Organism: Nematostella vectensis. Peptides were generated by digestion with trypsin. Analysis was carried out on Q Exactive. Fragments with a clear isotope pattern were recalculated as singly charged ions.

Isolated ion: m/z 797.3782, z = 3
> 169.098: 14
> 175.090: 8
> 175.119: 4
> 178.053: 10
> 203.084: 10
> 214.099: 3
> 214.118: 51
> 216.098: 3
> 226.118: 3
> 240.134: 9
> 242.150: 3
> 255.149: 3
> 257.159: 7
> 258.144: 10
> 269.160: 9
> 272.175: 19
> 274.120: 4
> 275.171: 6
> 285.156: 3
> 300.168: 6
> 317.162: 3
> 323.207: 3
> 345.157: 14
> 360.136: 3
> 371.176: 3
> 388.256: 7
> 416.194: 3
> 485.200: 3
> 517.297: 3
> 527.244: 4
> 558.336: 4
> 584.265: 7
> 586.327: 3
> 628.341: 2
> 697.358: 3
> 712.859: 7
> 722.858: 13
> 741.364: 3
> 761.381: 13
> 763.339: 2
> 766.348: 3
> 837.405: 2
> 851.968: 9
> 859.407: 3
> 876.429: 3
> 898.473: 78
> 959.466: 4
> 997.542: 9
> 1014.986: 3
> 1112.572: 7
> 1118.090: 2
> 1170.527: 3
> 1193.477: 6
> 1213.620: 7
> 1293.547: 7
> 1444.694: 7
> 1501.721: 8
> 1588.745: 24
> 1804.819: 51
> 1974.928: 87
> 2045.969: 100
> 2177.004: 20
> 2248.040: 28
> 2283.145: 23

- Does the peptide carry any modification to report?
  No, none.

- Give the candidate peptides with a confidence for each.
  AAAMAGLSESGPPKMDTEEELQK, very strong

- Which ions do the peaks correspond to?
  275.171 [y2]; 388.256 [y3]; 517.297 [y4]; 876.429 [y7]; 1444.694 [y12]; 722.858 [y12++]; 1501.721 [y13]; 1588.745 [y14]; 859.407 [y15++]; 1804.819 [y16]; 959.466 [y17++]; 1974.928 [y18]; 2045.969 [y19]; 2177.004 [y20]; 2248.040 [y21]; 214.118 [b3]; 345.157 [b4]; 416.194 [b5]; 257.159 [y2-H2O]; 258.144 [y2-NH3]; 317.162 [a4]; 175.090 [AM-CO internal]; 203.084 [AM internal]; 242.150 [LQ internal]; 274.120 [AAM internal]; 323.207 [PPK internal]

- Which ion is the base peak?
  m/z 2045.969, ion y19, the last 19 residues (AGLSESGPPKMDTEEELQK), charge 1+.

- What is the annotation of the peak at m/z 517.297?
  The m/z 517.297 peak is y4, meaning the last 4 residues (ELQK), charge 1+.

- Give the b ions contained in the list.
  b3, b4 and b5.

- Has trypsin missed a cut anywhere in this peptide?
  1, on the C-terminal side of K14.